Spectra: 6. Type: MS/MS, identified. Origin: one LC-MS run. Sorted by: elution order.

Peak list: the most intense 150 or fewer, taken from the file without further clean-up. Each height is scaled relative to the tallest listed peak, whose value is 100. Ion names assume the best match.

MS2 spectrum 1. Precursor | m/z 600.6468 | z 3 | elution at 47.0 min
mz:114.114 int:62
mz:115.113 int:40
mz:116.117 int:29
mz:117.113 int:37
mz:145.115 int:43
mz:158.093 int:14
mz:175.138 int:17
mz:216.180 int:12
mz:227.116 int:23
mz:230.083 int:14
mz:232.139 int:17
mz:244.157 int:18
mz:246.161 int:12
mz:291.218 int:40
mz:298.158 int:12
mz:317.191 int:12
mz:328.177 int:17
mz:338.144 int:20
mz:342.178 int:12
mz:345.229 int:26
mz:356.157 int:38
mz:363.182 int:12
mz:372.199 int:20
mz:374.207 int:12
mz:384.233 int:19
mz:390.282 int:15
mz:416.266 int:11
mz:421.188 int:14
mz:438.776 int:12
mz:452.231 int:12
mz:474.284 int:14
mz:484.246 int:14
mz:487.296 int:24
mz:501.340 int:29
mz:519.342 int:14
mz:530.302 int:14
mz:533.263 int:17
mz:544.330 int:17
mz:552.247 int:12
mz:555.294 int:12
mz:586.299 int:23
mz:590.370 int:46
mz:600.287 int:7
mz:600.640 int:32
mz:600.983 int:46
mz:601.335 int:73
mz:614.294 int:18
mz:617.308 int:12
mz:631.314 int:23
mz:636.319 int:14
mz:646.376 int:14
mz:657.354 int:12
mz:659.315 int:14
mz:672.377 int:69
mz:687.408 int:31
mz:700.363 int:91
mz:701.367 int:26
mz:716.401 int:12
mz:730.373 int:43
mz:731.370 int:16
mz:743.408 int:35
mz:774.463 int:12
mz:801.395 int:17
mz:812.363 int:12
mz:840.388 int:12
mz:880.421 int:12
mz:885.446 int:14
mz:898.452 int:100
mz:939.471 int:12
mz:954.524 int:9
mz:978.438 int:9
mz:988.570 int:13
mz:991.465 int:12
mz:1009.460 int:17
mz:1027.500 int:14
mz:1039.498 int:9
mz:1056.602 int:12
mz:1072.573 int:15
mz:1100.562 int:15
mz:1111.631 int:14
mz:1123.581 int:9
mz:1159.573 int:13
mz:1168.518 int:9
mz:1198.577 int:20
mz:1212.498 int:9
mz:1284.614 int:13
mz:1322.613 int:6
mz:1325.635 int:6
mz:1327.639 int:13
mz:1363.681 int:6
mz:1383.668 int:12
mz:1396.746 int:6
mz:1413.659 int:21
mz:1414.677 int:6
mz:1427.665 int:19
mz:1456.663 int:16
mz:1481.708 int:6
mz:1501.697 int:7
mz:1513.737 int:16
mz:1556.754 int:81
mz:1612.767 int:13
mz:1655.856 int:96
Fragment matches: 114.114 is tag reporter | 115.113 is tag reporter | 116.117 is tag reporter | 117.113 is tag reporter | 158.093 is y1-NH3 | 216.180 is a1 | 232.139 is y2 | 342.178 is y6-NH3 2+ | 345.229 is y3 | 372.199 is QSR internal | 384.233 is b3-H2O | 484.246 is REPT internal | 530.302 is b4 | 700.363 is y6 | 701.367 is y6 isotope | 801.395 is y7 | 885.446 is b7-NH3 | 898.452 is y8 | 1027.500 is y9 | 1072.573 is a9 | 1100.562 is b9 | 1481.708 is y13-H2O | 1556.754 is y14
Peptide candidates:
1. [iTRAQ4plex]-VGTQSREPTPEELGR, probability 0.99
Molecular formula: C72[13C]3H126N23[15N]O27; Intensity explained: 32%; Measured neutral mass: 1798.919 Da

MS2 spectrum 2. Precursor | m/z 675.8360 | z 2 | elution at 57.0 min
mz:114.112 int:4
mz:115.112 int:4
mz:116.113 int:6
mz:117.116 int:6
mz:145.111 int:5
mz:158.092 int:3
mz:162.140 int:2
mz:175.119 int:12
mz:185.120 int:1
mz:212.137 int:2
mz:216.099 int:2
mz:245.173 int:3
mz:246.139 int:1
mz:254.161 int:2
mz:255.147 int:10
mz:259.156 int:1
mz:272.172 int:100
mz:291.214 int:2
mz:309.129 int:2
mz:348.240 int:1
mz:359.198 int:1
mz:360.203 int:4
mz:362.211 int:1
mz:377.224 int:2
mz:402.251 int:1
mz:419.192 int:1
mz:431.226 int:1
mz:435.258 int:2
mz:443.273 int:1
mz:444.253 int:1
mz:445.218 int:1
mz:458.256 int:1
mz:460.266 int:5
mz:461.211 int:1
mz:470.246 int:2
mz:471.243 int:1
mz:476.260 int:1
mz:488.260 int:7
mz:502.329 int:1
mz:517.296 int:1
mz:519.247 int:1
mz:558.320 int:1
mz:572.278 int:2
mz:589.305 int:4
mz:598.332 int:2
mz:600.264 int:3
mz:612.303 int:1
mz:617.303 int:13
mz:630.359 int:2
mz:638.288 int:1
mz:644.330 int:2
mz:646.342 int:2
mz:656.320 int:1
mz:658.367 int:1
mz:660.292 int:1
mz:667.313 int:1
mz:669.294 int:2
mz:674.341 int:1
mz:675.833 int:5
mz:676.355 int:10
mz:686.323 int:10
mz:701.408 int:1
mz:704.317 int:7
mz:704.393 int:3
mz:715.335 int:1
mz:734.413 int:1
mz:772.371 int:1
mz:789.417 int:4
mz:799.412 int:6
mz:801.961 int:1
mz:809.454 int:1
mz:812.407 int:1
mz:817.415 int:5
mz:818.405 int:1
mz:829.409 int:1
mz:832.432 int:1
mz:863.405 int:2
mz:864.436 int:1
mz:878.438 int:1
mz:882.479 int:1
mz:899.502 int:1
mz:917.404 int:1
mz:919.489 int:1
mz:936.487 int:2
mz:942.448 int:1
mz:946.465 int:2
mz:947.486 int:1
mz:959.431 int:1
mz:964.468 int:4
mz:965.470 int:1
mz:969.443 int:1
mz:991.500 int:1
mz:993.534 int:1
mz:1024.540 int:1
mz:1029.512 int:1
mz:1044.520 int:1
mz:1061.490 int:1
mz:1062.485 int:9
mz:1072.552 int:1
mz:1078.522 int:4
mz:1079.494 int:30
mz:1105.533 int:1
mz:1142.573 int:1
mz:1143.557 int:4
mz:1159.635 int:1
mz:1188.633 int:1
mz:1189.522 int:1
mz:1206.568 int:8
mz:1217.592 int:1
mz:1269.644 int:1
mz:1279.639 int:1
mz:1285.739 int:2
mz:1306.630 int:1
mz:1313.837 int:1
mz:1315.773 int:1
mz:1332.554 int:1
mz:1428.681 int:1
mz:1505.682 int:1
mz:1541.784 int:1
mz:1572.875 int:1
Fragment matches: 114.112 is tag reporter | 115.112 is tag reporter | 116.113 is tag reporter | 117.116 is tag reporter | 145.111 is tag ion | 158.092 is y1-NH3 | 175.119 is y1 | 216.099 is SQ internal | 245.173 is a1 | 254.161 is y2-H2O | 255.147 is y2-NH3 | 272.172 is y2 | 360.203 is b2 | 460.266 is a3 | 470.246 is b3-H2O | 488.260 is b3 | 589.305 is a4 | 617.303 is b4 | 686.323 is b5-H2O | 799.412 is b6-H2O | 817.415 is b6 | 946.465 is b7-H2O | 991.500 is y8 | 1061.490 is b8-H2O | 1062.485 is b8-NH3 | 1078.522 is y9
Peptide candidates:
1. [iTRAQ4plex]-QSQESLFDPR, probability 0.99
Molecular formula: C55[13C]3H91N16[15N]O20; Intensity explained: 57%; From protein: Argininosuccinate synthase (argG, A0A2W1KJF1); Taxon: Acidithiobacillus ferrooxidans; Measured neutral mass: 1349.657 Da

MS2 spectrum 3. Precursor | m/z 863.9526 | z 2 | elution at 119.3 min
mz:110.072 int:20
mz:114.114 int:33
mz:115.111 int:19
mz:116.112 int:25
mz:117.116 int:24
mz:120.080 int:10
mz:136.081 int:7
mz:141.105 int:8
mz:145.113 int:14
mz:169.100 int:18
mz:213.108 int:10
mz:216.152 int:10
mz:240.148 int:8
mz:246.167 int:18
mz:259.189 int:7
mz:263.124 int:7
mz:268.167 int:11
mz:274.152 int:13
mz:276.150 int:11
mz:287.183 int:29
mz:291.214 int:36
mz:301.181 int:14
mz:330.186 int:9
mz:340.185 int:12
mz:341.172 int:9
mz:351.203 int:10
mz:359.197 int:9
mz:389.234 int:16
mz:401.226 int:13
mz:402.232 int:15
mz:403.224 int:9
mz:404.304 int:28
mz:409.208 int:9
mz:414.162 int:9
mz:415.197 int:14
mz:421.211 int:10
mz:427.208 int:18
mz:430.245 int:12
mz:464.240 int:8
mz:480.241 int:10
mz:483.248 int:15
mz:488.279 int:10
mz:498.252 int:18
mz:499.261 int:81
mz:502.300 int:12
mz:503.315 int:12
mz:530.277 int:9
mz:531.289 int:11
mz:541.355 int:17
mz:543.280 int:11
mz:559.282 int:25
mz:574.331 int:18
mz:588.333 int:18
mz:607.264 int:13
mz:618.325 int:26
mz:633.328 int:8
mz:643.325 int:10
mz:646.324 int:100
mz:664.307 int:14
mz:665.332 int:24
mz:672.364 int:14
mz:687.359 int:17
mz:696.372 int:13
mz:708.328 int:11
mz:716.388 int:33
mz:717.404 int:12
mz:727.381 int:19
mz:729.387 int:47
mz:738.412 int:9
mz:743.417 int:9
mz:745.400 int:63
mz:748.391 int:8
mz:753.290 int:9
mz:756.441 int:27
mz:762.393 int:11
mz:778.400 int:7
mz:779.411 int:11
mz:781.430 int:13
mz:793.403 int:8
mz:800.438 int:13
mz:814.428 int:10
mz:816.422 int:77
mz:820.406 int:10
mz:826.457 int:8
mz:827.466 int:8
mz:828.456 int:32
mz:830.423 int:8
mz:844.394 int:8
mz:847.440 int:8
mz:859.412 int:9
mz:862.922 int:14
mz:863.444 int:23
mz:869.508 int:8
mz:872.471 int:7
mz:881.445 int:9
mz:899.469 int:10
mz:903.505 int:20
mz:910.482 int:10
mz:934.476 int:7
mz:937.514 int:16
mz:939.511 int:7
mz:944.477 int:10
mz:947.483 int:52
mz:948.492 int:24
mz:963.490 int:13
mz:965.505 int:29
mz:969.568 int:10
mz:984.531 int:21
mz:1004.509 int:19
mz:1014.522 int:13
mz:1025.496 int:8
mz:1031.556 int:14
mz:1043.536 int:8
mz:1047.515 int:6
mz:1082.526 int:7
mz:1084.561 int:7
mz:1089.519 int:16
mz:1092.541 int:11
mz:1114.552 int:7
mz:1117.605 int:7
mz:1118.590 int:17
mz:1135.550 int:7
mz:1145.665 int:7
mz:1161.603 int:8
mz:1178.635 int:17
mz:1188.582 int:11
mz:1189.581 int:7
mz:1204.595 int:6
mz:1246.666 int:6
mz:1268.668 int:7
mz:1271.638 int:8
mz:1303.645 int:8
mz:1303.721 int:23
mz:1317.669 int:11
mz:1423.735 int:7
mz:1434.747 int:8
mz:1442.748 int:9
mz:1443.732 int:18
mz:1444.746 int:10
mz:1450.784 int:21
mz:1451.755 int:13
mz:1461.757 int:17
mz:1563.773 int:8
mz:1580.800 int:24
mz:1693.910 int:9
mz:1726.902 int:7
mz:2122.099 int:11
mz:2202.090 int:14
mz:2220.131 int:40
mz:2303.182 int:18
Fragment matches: 110.072 is H immonium | 114.114 is tag reporter | 115.111 is tag reporter | 116.112 is tag reporter | 117.116 is tag reporter | 120.080 is F immonium | 274.152 is b1 | 430.245 is b3 | 531.289 is a4 | 559.282 is b4 | 588.333 is b10 2+ | 672.364 is b5 | 687.359 is b12-H2O 2+ | 696.372 is b12 2+ | 727.381 is y14 2+ | 729.387 is b6 | 762.393 is y7 | 781.430 is b14 2+ | 828.456 is b7 | 881.445 is y8-H2O | 899.469 is y8 | 937.514 is a8 | 965.505 is b8 | 1726.902 is prec
Peptide candidates:
1. [iTRAQ4plex]-EGVEIGVHPIESAVF, probability 0.99
Molecular formula: C76[13C]3H123N18[15N]O24; Intensity explained: 19%; From protein: Amino acid-binding protein (DN052_06045, A0A2W1KTL7); Taxon: Acidithiobacillus ferrooxidans; Measured neutral mass: 1725.891 Da

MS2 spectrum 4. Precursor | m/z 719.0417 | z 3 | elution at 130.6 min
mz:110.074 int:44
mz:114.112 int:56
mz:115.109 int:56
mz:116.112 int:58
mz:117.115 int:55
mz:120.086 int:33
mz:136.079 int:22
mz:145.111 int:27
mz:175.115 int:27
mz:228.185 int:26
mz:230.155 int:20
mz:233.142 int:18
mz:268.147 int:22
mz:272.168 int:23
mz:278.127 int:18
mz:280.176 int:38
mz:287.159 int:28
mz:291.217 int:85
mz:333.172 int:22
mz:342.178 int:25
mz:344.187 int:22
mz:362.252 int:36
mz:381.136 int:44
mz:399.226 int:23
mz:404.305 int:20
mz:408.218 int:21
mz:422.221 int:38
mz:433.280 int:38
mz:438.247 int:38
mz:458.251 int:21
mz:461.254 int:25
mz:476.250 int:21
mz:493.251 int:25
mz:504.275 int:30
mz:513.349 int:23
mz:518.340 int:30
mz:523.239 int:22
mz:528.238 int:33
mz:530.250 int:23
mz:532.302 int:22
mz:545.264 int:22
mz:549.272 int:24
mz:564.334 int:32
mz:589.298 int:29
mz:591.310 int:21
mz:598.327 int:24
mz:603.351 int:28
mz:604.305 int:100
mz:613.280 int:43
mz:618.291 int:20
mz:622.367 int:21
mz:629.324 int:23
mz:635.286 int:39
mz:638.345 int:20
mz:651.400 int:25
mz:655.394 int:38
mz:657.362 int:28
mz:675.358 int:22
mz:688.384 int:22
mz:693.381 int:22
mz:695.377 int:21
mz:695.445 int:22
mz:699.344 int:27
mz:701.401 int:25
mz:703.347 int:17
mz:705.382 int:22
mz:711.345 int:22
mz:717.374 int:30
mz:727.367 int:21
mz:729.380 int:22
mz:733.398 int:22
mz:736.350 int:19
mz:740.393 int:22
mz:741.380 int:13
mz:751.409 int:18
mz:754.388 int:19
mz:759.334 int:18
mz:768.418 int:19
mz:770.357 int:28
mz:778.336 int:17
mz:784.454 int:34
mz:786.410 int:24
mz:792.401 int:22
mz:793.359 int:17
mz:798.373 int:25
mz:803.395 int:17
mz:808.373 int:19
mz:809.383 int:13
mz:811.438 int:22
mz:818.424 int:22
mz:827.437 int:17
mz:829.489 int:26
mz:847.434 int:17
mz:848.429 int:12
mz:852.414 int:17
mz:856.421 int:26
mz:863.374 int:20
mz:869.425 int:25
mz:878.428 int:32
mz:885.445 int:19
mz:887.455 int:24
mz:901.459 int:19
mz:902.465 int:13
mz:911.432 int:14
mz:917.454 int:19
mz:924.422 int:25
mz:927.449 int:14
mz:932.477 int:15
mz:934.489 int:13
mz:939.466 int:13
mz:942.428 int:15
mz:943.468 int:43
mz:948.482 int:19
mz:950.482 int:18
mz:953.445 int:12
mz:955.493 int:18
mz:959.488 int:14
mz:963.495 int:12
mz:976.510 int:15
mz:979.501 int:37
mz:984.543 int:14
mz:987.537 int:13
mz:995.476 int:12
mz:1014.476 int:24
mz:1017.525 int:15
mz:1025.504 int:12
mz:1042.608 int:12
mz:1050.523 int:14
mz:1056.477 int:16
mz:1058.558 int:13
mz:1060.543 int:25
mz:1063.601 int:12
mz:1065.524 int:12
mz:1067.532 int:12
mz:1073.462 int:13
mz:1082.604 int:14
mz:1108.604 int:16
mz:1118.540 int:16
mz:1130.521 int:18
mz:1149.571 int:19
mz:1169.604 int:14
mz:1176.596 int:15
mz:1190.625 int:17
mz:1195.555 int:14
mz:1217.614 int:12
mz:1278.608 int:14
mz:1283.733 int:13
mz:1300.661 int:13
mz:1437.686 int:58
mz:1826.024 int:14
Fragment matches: 110.074 is H immonium | 114.112 is tag reporter | 115.109 is tag reporter | 116.112 is tag reporter | 117.115 is tag reporter | 136.079 is Y immonium | 145.111 is tag ion | 291.217 is y1 | 404.305 is y2 | 438.247 is a3 | 518.340 is y3 | 613.280 is b4 | 655.394 is y4 | 924.422 is b7-H2O | 942.428 is b7 | 955.493 is y16 2+ | 1073.462 is b8
Peptide candidates:
1. [iTRAQ4plex]-TGYM[Oxidation]IESMVSAAVHNIK[iTRAQ4plex], probability 0.90
Molecular formula: C88[13C]6H155N23[15N]2O28S2; Intensity explained: 18%; From protein: Sulfide-quinone reductase (AFE_1792, B7JBP8); Taxon: Acidithiobacillus ferrooxidans; Measured neutral mass: 2154.103 Da

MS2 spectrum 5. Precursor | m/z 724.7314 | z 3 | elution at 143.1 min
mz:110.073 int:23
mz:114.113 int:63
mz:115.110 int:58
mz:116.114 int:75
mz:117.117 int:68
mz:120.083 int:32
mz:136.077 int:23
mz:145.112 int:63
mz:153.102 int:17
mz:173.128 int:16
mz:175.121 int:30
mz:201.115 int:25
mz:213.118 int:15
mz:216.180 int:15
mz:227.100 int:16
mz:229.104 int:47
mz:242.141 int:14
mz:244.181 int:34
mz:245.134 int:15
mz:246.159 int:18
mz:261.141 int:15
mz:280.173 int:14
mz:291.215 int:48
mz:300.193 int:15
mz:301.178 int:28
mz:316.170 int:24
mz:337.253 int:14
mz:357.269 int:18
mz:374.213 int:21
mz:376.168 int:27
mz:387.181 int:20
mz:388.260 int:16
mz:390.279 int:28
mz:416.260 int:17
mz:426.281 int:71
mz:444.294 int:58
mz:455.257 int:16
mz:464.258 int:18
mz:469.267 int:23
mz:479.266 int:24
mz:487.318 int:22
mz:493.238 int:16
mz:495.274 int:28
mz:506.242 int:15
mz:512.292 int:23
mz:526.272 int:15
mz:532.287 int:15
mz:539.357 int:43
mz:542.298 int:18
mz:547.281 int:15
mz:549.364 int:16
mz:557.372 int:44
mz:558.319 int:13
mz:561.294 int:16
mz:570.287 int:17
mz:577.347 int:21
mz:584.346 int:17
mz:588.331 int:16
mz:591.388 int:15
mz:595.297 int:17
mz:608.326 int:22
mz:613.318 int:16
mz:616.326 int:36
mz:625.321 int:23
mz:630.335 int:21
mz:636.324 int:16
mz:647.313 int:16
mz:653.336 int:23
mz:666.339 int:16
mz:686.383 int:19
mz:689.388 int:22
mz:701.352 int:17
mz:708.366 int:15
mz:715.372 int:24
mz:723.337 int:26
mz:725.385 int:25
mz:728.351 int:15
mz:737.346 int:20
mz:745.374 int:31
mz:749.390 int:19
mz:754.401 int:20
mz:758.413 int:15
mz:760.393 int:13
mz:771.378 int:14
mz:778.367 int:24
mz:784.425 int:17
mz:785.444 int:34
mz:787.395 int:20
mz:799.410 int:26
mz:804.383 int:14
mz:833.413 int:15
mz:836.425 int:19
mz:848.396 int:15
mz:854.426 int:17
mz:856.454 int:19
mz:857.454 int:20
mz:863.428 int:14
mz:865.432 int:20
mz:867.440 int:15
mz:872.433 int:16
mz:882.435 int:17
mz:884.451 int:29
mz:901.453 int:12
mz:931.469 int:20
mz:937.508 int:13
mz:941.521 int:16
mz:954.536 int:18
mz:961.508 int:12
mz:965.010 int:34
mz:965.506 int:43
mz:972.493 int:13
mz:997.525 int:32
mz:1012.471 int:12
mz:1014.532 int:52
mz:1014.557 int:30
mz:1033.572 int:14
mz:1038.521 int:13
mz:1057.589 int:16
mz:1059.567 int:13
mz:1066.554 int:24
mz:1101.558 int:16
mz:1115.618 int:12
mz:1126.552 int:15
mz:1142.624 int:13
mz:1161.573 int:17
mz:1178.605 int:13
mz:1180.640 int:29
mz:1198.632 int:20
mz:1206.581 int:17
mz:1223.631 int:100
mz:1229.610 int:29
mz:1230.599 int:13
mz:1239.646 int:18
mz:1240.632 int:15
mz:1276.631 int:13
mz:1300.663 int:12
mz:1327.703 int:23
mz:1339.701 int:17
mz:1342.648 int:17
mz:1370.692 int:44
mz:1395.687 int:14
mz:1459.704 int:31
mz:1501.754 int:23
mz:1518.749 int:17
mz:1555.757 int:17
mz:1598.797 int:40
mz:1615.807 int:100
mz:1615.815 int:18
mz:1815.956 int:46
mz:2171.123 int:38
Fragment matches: 114.113 is tag reporter | 115.110 is tag reporter | 116.114 is tag reporter | 117.117 is tag reporter | 120.083 is F immonium | 175.121 is y1 | 216.180 is a1 | 244.181 is b1 | 246.159 is y2 | 376.168 is PMF internal | 426.281 is b3-H2O | 444.294 is b3 | 539.357 is b4-H2O | 557.372 is b4 | 616.326 is y5 | 728.351 is y6-NH3 | 745.374 is y6 | 799.410 is y13-H2O 2+ | 856.454 is y14-NH3 2+ | 884.451 is y7-NH3 | 965.010 is y16 2+ | 965.506 is y16 2+ isotope | 997.525 is y8-NH3 | 1014.557 is y8 | 1223.631 is y10-NH3 | 1240.632 is y10 | 1370.692 is y11-NH3 | 1501.754 is y12-NH3 | 1518.749 is y12 | 1598.797 is y13-NH3 | 1615.815 is y13 | 1815.956 is y15
Peptide candidates:
1. [iTRAQ4plex]-VLSLPMFPELREEQIAR, probability 0.99
Molecular formula: C95[13C]3H162N25[15N]O27S; Intensity explained: 34%; From protein: UDP-N-acetyl-3-dehydro-alpha-D-glucosamine 3-aminotranferase (gnnB, B7JA35); Taxon: Acidithiobacillus ferrooxidans; Measured neutral mass: 2171.172 Da

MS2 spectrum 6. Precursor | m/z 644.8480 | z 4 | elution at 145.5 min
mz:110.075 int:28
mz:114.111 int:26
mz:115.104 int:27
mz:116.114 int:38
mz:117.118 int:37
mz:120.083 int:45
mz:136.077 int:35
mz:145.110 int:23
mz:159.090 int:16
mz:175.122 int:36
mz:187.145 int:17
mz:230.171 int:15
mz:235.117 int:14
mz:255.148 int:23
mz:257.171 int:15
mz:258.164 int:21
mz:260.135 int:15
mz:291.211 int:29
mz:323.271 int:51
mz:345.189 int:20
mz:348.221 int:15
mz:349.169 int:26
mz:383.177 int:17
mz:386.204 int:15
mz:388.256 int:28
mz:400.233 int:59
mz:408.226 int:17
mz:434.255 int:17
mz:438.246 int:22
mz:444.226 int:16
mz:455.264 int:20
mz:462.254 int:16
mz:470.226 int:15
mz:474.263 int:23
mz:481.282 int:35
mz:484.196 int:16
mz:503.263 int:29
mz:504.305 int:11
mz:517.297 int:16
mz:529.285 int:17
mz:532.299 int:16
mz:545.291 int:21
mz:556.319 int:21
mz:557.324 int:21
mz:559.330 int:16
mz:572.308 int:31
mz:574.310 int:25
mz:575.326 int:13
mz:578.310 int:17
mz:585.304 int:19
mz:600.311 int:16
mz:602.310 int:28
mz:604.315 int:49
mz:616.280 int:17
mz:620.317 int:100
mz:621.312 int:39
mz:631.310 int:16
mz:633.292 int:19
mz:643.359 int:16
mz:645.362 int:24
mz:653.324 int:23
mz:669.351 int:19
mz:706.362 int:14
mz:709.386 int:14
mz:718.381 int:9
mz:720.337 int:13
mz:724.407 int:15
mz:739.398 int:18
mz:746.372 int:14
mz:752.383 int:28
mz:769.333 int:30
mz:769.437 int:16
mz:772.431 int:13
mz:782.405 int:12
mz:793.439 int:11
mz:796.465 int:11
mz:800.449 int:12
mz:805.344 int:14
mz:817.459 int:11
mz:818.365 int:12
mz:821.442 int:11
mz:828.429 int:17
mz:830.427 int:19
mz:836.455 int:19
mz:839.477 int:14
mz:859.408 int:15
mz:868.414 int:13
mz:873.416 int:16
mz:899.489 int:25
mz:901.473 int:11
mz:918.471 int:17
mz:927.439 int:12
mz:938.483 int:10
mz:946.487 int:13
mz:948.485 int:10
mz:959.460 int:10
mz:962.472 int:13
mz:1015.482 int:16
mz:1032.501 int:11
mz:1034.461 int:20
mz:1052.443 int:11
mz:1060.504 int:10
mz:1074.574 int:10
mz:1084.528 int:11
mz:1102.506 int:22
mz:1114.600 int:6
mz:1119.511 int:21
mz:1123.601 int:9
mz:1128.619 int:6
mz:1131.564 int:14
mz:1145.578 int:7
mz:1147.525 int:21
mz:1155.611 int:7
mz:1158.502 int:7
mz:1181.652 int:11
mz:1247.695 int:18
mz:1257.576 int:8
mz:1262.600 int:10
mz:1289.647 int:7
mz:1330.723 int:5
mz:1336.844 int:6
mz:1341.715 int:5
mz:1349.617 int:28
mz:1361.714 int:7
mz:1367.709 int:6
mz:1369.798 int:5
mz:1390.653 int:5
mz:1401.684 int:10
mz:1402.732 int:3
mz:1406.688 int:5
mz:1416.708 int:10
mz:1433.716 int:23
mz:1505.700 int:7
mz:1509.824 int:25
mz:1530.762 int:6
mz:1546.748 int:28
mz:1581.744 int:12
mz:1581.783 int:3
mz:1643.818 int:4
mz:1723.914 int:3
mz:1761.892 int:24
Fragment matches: 114.111 is tag reporter | 115.104 is tag reporter | 116.114 is tag reporter | 117.118 is tag reporter | 120.083 is F immonium | 145.110 is tag ion | 159.090 is W immonium | 175.122 is y1 | 255.148 is y2-NH3 | 349.169 is b2 | 400.233 is y3 | 434.255 is a3 | 462.254 is b3 | 545.291 is b4-H2O | 602.310 is b5-H2O | 620.317 is b5 | 653.324 is y10 2+ | 821.442 is y13-H2O 2+ | 830.427 is y13 2+ | 868.414 is y7-NH3 | 899.489 is b8-H2O | 1015.482 is y8-NH3 | 1102.506 is y9-NH3 | 1114.600 is y19 2+ | 1433.716 is y11 | 1546.748 is y12
Peptide candidates:
1. [iTRAQ4plex]-GM[Oxidation]LTGPVTILQWSFVRDDQPR, probability 0.90
Molecular formula: C112[13C]3H182N31[15N]O33S; Intensity explained: 29%; From protein: 5-methyltetrahydropteroyltriglutamate--homocysteine methyltransferase (metE, B5ELU7); Taxon: Acidithiobacillus ferrooxidans; Measured neutral mass: 2575.363 Da

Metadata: The sample was prepared from Acidithiobacillus ferrooxidans ATCC 53993. The sample: strain: ATCC 53993; material: cells; itraq mix: control (114), adapted to 100 mM CdSO4 (115), 60 min shock in 75 mM CdSO4 (116). Digestion enzyme: trypsin. The instrument in this experiment was TripleTOF 5600.